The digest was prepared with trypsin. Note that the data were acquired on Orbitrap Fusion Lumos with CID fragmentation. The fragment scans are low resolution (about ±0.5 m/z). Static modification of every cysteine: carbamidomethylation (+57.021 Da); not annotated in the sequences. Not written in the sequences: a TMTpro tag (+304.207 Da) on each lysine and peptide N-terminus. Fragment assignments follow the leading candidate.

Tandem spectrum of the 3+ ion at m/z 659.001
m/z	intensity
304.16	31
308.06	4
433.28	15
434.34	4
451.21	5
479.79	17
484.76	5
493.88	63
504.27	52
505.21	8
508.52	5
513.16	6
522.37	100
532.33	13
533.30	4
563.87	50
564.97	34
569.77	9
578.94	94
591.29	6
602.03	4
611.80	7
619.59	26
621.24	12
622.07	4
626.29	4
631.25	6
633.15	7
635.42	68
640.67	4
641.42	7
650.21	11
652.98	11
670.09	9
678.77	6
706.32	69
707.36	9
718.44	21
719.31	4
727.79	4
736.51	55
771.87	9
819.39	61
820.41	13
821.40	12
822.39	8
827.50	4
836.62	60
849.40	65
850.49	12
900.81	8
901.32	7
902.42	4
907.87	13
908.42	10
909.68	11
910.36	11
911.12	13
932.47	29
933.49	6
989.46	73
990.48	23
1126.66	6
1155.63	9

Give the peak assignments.
304.16: y2 | 504.27: y4 | 706.32: y6 | 819.39: y7 | 932.47: y8 | 989.46: y9 | 1126.66: y10 | 563.87: y10(2+) | 532.33: b2 | 718.44: b4 | 849.40: b5 | 493.88: b6(2+) | 522.37: b7(2+) | 578.94: b8(2+) | 635.42: b9(2+) | 736.51: b11(2+) | 836.62: b13(2+) | 569.77: b8-H2O(2+) | 670.09: b10-H2O(2+) | 827.50: b13-H2O(2+) | 433.28: b1 or y3 | 771.87: y14(2+) or b12(2+) | 652.98: precursor-H2O(3+) | 505.21: y4 isotope | 533.30: b2 isotope | 707.36: y6 isotope | 719.31: b4 isotope | 820.41: y7 isotope | 850.49: b5 isotope | 933.49: y8 isotope | 990.48: y9 isotope

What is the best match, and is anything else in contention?
- QVEGMHGLISDAEER (very high, 99%)

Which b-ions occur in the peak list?
b2, b4, b5, b6, b7, b8, b9, b11 and b13.

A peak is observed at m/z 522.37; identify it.
m/z 522.37, ion b7(2+), the first 7 residues (QVEGMHG), charge 2+.

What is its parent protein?
Keratin, type II cytoskeletal 1b (Krt77, Q6IFZ6), residues 405 to 419.